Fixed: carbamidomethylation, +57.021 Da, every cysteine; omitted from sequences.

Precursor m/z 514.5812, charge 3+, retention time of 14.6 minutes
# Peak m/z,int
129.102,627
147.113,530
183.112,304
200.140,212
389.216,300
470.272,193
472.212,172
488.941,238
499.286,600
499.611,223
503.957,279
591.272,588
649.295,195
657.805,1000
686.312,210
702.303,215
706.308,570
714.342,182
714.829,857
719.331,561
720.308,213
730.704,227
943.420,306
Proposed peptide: LNK[+114.0429]ESHQSDNQK (0.99)
Chemical formula: C61H100N22O25
Monoisotopic mass: 1540.7230 Da
Intensity explained: 72%
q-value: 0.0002
Protein: U3 small nucleolar RNA-associated protein 14 homolog B (Utp14b, Q6EJB6)
Position in protein: 452-463
Residues the ladder does not order: S5-H6, S8-D9, N10-Q11
Interpreted peaks: {"147.113": "y1", "389.216": "y3", "591.272": "y5", "719.331": "y6", "943.420": "y8", "472.212": "y8(2+)", "657.805": "y10(2+)", "714.829": "y11(2+)", "470.272": "b3", "129.102": "y1-18", "702.303": "y6-17", "649.295": "y10-17(2+)", "706.308": "y11-17(2+)", "200.140": "a2"}

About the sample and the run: Organism of origin: Mus musculus. Sample details: material: macrophages; treatment: vehicle (PBS); extract: K-ε-GG ubiquitin remnant peptide enrichment. Enzyme used for proteolysis: trypsin. Spectra were recorded on Q Exactive using HCD fragmentation.